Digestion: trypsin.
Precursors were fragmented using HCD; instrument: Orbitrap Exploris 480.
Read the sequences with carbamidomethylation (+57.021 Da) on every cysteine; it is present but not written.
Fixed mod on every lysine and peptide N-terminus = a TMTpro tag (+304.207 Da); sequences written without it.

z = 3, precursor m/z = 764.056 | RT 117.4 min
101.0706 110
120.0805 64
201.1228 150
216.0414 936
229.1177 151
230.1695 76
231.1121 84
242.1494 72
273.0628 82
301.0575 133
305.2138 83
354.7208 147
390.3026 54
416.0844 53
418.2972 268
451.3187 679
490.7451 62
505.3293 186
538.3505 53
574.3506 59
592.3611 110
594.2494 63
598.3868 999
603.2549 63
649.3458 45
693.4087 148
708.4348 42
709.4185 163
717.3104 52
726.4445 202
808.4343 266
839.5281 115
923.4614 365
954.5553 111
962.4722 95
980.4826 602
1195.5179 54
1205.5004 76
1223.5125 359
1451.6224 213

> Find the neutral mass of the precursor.
M = (m/z − 1.00728) × 3 = 2289.146 Da.

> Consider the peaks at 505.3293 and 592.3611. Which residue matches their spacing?
Spacing 87.0318 -> serine (S), residue mass 87.0320.

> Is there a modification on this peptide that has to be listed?
Yes. Modification(s): phosphorylation on Y8.

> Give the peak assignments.
Imm-Q 101.0706
Imm-F 120.0805
int ID-CO 201.1228
Imm-Y(ph) 216.0414
int ID 229.1177
int LQ 242.1494
int GY(+79.97)-CO 273.0628
int GY(+79.97) 301.0575
tag ion 305.2138
a1 390.3026
int DGY(+79.97) 416.0844
b1 418.2972
y1 451.3187
b2 505.3293
b3-H2O 574.3506
b3 592.3611
y2 598.3868
b4 693.4087
y3-H2O 708.4348
y3-NH3 709.4185
y3 726.4445
b5 808.4343
y4 839.5281
b6 923.4614
y5 954.5553
b7-H2O 962.4722
b7 980.4826
a8 1195.5179
b8-H2O 1205.5004
b8 1223.5125
b10 1451.6224

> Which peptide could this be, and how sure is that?
- LSSTDDGY(+79.97)IDLQFK (99%)

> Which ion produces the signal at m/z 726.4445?
m/z 726.4445 corresponds to y3, i.e. the last 3 residues (QFK), charge 1+.

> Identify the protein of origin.
Transmembrane protein 230 (TMEM230, Q96A57), residues 22 to 35.